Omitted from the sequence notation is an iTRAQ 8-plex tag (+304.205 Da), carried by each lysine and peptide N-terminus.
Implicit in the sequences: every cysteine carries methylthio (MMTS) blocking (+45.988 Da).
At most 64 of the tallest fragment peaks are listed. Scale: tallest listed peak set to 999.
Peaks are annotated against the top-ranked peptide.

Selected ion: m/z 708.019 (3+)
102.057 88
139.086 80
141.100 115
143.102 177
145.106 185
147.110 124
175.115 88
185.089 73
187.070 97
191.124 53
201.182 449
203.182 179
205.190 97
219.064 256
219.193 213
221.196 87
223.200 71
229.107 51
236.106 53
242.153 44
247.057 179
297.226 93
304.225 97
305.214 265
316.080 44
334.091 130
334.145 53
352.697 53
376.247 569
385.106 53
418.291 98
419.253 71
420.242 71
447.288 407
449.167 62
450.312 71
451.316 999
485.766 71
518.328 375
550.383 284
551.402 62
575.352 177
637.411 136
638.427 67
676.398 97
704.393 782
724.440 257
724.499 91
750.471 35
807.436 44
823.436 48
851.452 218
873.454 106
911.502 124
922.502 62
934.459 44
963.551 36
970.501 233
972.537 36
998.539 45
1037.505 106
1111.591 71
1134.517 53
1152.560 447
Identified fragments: immonium E (102.057) | internal GE (187.070) | internal PC-CO (219.064) | internal PC (247.057) | whole tag (305.214) | internal PCS-H2O (316.080) | internal PCS (334.091) | b1 (376.247) | b2 (447.288) | internal FADD (449.167) | y1 (451.316) | b3 (518.328) | y2 (550.383) | b4 (575.352) | y3 (637.411) | a5 (676.398) | b5 (704.393) | y4 (724.440) | b6 (851.452) | y5 (873.454) | b7 (922.502) | y6 (970.501) | b8 (1037.505) | b9-H2O (1134.517) | b9 (1152.560)
Best hit: AAAGEFADDPCSSVK (0.99)
Molecular formula: C76[13C]14H144N22[15N]2O30S2; From protein: Catenin alpha-1 (CTNNA1, P35221); Protein positions: 106-120; Measured neutral mass: 2121.035 Da; Residues whose order the peaks leave open: none

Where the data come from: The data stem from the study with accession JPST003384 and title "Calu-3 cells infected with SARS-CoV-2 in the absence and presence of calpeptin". Sample from Homo sapiens. Experimental condition: strain: Calu-3; material: cells. Digestion protease: trypsin. The data come from TripleTOF 5600.